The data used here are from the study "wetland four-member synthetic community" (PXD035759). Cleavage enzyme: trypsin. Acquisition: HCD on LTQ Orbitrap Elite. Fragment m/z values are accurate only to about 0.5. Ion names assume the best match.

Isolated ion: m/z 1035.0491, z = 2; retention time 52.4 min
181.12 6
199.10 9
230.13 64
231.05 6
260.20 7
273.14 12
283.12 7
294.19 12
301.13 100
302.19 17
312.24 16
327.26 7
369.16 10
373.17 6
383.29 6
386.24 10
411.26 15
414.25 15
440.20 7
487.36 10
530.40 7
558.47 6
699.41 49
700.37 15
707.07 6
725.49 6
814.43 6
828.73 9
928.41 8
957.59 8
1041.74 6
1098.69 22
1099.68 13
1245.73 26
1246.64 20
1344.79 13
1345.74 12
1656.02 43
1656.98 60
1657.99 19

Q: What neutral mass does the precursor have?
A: It comes to 2068.084 Da, via (m/z − 1.00728) × 2.

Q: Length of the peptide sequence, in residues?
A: A total of 19 residues.

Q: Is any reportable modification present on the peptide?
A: No, there is none to report.

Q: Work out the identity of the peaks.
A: 230.13 (b2); 260.20 (y2); 273.14 (a3); 283.12 (b3-H2O); 301.13 (b3); 373.17 (y3); 386.24 (a4); 414.25 (b4); 487.36 (y4); 699.41 (y6); 700.37 (y6 13C); 725.49 (b7); 814.43 (y7); 828.73 (y15^2+); 928.41 (y8); 1041.74 (y9); 1098.69 (y10); 1099.68 (y10 13C); 1245.73 (y11); 1246.64 (y11 13C); 1344.79 (y12); 1345.74 (y12 13C); 1656.02 (y15)

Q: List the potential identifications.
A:
#1 DNAIPTLVFGLNDPDNIIK	99%

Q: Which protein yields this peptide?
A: Uridylate kinase (pyrH, B8I6D4, Ruminiclostridium cellulolyticum), residues 205 to 223.